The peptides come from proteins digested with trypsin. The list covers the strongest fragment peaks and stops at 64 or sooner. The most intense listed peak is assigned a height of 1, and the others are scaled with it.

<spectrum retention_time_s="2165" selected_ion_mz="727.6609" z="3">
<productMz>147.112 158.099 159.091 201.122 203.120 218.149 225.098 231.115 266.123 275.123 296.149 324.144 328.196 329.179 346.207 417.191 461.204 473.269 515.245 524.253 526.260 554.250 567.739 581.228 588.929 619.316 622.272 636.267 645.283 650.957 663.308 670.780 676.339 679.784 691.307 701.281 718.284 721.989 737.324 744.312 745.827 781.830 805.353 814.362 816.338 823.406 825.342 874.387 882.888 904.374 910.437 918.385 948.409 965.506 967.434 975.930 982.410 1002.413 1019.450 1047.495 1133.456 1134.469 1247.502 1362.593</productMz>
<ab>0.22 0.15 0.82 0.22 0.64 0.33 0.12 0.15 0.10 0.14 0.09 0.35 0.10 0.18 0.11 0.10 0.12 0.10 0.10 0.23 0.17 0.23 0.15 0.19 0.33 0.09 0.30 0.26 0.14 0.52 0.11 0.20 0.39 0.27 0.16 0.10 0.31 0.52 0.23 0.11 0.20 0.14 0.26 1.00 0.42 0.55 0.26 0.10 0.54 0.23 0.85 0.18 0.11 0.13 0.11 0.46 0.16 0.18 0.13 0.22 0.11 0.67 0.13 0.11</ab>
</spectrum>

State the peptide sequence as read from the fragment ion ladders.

The 3+ precursor at m/z 727.6609 corresponds to a neutral mass of 2179.961 Da.

From a start of water plus a proton (19.018), the y ions read from the C-terminal end:
y1 147.112: +128.094 = K
y2 218.149: +71.037 = A
y3 346.207: +128.058 = Q
y5 619.316: +273.109 = perhaps S + W (order unknown)
y6 676.339: +57.023 = G
y7 823.406: +147.067 = F
y8 910.437: +87.031 = S
y9 1047.495: +137.058 = H
y 1362.593: +315.098 = a gap of unknown composition
Gap between the last y ion and the whole peptide (MH+): 818.38 = a gap of unknown composition

The b series goes from the N-terminus, and its starting value is a proton (1.007):
b2 231.115: +230.108 = perhaps E + T, or M + V (order unknown)
b3 417.191: +186.076 = W
b4 554.250: +137.059 = H
b5 691.307: +137.057 = H
b7 948.409: +257.102 = perhaps A + W, or E + Q (order unknown)
b8 1019.450: +71.041 = A
b9 1134.469: +115.019 = D

From b 691.307, y 1362.593 and the neutral mass: 128.08 = Q
From b 948.409, y 1362.593 and the neutral mass: 129.03 = E

Partial sequence: [230.108]WHHQEADHSFG[273.109]QAK.

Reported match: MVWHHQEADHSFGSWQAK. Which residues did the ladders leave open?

MV accounts for the 230.108 gap (calc. 230.109).
SW accounts for the 273.109 gap (calc. 273.111).
Peptide mass: 2179.965 Da (calculated).

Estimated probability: 0.99
Peaks accounted for:
ion	m/z
y1	147.112
immonium W	159.091
y2-17	201.122
a2	203.120
y2	218.149
internal-HS	225.098
b2	231.115
internal-HQ	266.123
internal-HH	275.123
internal-WH-28	296.149
internal-WH	324.144
y3-18	328.196
y3-17	329.179
y3	346.207
b3	417.191
internal-WHH	461.204
y9-18^2	515.245
y9^2	524.253
a4	526.260
b4	554.250
b9^2	567.739
y15^3	588.929
y5	619.316
b10^2	636.267
y16^3	650.957
b11-18^2	670.780
y6	676.339
b11^2	679.784
b5	691.307
parent-17^3	721.989
y13-17^2	737.324
b12-18^2	744.312
y13^2	745.827
b13^2	781.830
y14-18^2	805.353
y14^2	814.362
b14-18^2	816.338
y7	823.406
b14^2	825.342
y15^2	882.888
y8	910.437
b15^2	918.385
b7	948.409
y16^2	975.930
b16^2	982.410
b8-17	1002.413
b8	1019.450
y9	1047.495
b9	1134.469
y12	1362.593